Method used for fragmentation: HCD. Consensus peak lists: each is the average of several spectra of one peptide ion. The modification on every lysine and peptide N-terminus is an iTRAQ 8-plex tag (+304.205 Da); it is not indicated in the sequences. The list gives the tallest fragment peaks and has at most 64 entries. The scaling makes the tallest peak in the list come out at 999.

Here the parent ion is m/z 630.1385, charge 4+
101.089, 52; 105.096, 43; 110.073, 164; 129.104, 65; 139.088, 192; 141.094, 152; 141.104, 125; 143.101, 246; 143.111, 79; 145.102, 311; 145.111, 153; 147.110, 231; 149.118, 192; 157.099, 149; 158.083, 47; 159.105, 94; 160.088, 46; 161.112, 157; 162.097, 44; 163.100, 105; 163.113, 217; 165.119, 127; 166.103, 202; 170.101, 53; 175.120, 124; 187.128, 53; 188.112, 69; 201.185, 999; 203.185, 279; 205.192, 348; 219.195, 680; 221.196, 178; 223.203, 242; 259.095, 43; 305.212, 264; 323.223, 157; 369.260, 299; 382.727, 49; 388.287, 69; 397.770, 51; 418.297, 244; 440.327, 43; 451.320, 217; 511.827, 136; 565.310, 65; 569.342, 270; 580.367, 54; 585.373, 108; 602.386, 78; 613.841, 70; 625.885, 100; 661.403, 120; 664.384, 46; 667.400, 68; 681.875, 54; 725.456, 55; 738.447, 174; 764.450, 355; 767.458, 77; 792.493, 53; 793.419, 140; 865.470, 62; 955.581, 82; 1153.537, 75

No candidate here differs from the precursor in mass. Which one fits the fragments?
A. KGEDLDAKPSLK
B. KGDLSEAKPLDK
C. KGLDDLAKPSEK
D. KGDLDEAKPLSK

C
Matched b and y fragment ions: 3 for A, 4 for B, 12 for C and 5 for D.

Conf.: 0.99
Fragment annotation: y1 at 451.32 | y2 at 580.37 | y3 at 667.40 | y4 at 764.45 | y4^2 at 382.73 | b1^2 at 369.26 | b2^2 at 397.77 | b4^2 at 511.83 | b5^2 at 569.34 | b6^2 at 625.89 | b7^2 at 661.40 | b8^3 at 585.37 | whole tag at 305.21